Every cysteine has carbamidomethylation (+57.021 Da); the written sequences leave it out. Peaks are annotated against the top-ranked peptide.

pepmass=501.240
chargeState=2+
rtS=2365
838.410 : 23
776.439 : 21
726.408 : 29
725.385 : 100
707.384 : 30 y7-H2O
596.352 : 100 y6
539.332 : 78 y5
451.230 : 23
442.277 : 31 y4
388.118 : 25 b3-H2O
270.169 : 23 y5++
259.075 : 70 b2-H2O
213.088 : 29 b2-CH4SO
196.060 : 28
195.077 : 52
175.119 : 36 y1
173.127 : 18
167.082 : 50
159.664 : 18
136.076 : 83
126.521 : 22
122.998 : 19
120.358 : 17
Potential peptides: {"EM[+15.9949]EGPPGLR": 0.99}
Chemical formula: C41H68N12O15S; Calculated monoisotopic mass: 1000.4648 Da; Intensity explained: 46%; Backbone bonds with an ion: 4 of 8; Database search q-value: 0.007; Residues whose order the peaks leave open: E1-E3, P6-L8

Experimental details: Proteins were digested with trypsin. Instrument = Orbitrap Exploris 480; fragmentation = HCD.